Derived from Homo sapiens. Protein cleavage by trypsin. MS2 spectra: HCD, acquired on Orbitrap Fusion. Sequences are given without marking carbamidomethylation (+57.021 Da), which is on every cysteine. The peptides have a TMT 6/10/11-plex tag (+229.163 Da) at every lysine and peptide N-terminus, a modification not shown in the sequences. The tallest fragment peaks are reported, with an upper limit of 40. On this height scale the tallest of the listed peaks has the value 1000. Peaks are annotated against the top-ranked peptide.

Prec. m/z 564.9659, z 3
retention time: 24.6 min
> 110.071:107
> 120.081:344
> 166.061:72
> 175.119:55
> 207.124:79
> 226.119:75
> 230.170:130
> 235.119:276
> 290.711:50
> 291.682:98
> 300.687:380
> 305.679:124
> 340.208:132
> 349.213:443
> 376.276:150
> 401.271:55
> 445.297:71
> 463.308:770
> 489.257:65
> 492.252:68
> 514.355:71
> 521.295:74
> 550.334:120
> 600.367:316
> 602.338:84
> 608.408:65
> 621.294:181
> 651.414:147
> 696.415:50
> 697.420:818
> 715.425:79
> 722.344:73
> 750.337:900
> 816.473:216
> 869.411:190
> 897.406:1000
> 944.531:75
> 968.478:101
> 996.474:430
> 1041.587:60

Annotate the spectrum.
376.276 y1 +K
463.308 y2 +S
600.367 y3 +H
300.687 y3++
697.420 y4 +P
349.213 y4++
492.252 b2 +MM
621.294 b3 +E
750.337 b4 +E
897.406 b5 +F
996.474 b6 +V
445.297 y2-H2O
291.682 y3-H2O++
340.208 y4-H2O++
722.344 a4
869.411 a5
968.478 a6
207.124 internal PH-CO
235.119 internal PH
110.071 H immonium
120.081 F immonium
230.170 cleaved tag

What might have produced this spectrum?
MMEEFVPHSK
Posterior probability: 99%

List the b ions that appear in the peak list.
b2, b3, b4, b5 and b6.

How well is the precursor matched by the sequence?
Calculation gives m/z 564.9666, hence an error of -1.3 ppm.